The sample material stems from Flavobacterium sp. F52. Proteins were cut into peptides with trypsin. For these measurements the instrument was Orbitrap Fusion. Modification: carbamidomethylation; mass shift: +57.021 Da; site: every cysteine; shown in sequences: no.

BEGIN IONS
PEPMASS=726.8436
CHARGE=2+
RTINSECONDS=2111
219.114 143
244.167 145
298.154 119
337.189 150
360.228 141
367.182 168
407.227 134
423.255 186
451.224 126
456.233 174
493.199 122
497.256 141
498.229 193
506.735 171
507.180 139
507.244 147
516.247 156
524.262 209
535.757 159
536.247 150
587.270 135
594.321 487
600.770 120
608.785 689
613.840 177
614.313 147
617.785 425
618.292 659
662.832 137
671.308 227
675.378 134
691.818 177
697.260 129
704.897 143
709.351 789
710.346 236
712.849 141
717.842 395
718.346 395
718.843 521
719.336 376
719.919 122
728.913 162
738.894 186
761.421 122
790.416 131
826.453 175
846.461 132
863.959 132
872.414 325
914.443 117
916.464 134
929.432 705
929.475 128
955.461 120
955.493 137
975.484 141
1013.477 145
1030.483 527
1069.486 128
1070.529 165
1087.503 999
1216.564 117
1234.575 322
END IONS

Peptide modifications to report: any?
The answer is no.

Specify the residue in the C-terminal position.
The residue is lysine (K).

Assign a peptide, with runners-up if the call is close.
- AFFGTGYDGNYLK	99%

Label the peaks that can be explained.
219.114 -> b2, 423.255 -> y3, 506.735 -> y9-H2O++, 594.321 -> y5, 608.785 -> y11-H2O++, 617.785 -> y11++, 709.351 -> y6, 717.842 -> precursor-H2O++, 718.346 -> precursor-H2O++ isotope, 718.843 -> precursor-H2O++ 2nd isotope, 872.414 -> y7, 929.432 -> y8, 1030.483 -> y9, 1069.486 -> y10-H2O, 1087.503 -> y10, 1216.564 -> y11-H2O, 1234.575 -> y11

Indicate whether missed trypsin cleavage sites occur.
No missed cleavages.

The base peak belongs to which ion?
What appears at m/z 1087.503 is y10, namely the last 10 residues (GTGYDGNYLK), charge 1+.

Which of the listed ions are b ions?
b2.